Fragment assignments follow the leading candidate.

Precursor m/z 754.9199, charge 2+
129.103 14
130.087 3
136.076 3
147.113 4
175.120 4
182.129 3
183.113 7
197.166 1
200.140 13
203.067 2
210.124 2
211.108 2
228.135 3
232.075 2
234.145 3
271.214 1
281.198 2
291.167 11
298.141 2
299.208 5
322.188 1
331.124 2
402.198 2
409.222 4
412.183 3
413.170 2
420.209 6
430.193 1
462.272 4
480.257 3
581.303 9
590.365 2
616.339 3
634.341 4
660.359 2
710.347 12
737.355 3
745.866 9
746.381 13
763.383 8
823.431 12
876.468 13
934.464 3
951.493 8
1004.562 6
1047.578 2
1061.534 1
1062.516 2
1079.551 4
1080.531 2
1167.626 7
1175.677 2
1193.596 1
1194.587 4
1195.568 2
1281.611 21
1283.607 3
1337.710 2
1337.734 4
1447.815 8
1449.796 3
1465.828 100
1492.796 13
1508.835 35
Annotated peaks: 147.113 y1; 234.145 y2; 291.167 y3; 420.209 y4; 634.341 y6; 763.383 y7; 876.468 y8; 1004.562 y9; 1167.626 y10; 1337.734 y12; 129.103 y1-H2O; 130.087 y1-NH3; 402.198 y4-H2O; 660.359 y12-H2O++; 1508.835 p; 136.076 immonium Y
Interpretation: K[Carbamyl]GIYKLETLEGSK
Assignment confidence: 45%
Other contenders: KGIYK[Carbamyl]LETLEGSK, probability 20%; KGIYK[Carbamyl]LETIEGSK, probability 20%
Neutral mass: 1507.825 Da

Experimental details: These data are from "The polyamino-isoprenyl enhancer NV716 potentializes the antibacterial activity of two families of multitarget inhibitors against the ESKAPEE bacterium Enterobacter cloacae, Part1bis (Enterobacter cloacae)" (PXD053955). The sample originates from Enterobacter cloacae. The enzyme used for digestion was trypsin. Mass spectrometer used: Q Exactive Plus. Fragments with a clear isotope pattern were recalculated as singly charged ions.